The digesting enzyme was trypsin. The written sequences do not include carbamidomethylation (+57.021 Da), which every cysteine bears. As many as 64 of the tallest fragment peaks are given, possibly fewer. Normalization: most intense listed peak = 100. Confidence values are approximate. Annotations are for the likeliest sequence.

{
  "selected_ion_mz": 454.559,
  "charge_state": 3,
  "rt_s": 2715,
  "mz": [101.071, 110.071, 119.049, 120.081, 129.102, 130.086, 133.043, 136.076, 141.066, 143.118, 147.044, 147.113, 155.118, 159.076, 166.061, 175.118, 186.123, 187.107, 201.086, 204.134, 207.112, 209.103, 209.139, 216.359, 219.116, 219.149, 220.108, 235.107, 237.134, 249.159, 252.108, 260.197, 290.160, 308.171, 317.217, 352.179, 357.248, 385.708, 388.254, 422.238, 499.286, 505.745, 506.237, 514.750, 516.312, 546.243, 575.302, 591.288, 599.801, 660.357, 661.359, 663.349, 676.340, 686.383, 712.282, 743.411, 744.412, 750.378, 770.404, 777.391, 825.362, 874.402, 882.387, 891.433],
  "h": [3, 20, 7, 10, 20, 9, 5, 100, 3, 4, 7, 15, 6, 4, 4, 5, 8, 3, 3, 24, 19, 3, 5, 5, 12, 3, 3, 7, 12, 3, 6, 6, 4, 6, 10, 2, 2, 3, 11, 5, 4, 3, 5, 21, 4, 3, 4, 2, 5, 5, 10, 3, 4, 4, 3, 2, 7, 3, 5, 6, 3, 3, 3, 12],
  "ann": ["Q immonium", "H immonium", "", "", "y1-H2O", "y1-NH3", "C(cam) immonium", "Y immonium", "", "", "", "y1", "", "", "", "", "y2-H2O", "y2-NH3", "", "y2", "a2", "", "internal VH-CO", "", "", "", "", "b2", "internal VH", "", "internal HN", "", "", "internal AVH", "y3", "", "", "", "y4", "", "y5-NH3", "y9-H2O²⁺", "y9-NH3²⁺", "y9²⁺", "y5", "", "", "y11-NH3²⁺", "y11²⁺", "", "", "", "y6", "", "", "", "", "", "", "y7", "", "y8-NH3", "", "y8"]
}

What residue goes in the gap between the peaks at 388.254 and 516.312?
The difference is 128.058, which corresponds to glutamine (Q), residue mass 128.059.

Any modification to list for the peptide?
Negative.

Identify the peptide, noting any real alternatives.
YAVHNTCQALGK (high)

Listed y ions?
y1, y2, y3, y4, y5, y6, y7, y8, y9 and y11.

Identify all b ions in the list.
b2.

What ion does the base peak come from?
m/z 136.076: Y immonium, the immonium ion of tyrosine.